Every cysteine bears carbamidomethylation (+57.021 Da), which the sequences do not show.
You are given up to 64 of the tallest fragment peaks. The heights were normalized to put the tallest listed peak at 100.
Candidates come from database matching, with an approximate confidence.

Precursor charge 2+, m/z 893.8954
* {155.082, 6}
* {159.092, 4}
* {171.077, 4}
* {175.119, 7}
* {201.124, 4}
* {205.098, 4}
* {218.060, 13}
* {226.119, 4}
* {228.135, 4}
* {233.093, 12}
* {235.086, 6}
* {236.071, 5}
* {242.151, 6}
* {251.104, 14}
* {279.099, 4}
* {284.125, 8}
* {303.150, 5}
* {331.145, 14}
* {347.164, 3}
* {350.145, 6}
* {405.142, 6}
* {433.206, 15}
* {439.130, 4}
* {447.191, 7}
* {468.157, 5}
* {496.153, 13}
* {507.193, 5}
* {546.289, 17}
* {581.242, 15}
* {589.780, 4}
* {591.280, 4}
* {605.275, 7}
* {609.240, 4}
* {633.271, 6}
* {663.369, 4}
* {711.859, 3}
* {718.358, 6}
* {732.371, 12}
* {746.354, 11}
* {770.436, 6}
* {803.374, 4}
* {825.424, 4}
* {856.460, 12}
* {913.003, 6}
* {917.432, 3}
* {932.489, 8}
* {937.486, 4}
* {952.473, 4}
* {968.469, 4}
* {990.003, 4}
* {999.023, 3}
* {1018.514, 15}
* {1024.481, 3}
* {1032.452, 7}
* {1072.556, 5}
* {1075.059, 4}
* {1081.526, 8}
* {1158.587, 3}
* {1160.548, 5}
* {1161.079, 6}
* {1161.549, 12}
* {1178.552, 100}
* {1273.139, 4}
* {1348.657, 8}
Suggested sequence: N(+0.98)YCGLPGEYWLGNDK [0.98]
PTMs: deamidation on N1; Calculated mass: 1785.7668 Da; Mass error: +5.3 ppm; Explained intensity: 52%; Source protein: Fibrinogen beta chain (FGB, P02675); Protein's organism: Homo sapiens; Precursor neutral mass: 1785.776 Da; Order taken from the database: N1-Y2, P6-G7, E8-Y9, G12-K15
Assignments:
immonium W 159.09
a2 251.10
b2 279.10
internal PGE 284.13
internal CGL 331.15
y4 433.21
b3 439.13
internal PGEY 447.19
a4 468.16
b4 496.15
y5 546.29
a5 581.24
y10^2+ 589.78
b5 609.24
internal PGEYW 633.27
y6 732.37
internal PGEYWL 746.35
y8 1024.48
y10-H2O 1160.55
y10 1178.55
y12 1348.66

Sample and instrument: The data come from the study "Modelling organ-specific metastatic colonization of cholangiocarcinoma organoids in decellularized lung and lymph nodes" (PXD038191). The material is from Homo sapiens. Sample details: material: decellularized lung tissue. Proteins were digested with trypsin. Fragmentation by HCD; spectra measured on Orbitrap Fusion Lumos.